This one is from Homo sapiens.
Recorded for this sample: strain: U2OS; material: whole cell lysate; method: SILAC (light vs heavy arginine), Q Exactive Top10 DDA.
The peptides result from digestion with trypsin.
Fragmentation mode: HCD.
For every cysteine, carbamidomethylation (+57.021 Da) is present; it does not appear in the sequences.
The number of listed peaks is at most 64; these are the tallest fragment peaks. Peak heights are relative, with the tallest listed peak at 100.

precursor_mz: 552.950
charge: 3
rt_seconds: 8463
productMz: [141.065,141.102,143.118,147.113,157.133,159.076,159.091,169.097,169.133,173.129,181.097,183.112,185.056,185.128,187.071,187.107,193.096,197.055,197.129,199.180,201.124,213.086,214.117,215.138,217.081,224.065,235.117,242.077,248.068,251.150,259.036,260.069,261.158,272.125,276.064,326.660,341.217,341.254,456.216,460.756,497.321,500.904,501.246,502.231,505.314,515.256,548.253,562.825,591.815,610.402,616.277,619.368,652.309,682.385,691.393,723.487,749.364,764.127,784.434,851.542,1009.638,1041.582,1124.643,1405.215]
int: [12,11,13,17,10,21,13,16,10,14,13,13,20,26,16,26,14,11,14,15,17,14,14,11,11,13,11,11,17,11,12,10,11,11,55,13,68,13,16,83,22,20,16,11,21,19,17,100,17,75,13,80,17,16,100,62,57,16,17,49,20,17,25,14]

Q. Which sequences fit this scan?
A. DCGSLN[Deamidated]GTQILRPPK
Posterior probability: 0.99

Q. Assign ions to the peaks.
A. internal GT-H2O at 141.065 | y1 at 147.113 | internal GT at 159.076 | internal SL-CO at 173.129 | internal SL-H2O at 183.112 | internal SL at 201.124 | a2 at 248.068 | b2 at 276.064 | y3 at 341.217 | y4 at 497.321 | y9++ at 505.314 | y10++ at 562.825 | y5 at 610.402 | y11++ at 619.368 | y13-H2O++ at 682.385 | y13++ at 691.393 | y6 at 723.487 | y7 at 851.542 | y10 at 1124.643

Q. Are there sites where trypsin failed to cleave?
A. Missed cleavages: none.

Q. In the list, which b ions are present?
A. b2.

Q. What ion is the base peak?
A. The peak at m/z 562.825 is y10++: the last 10 residues (NGTQILRPPK), charge 2+.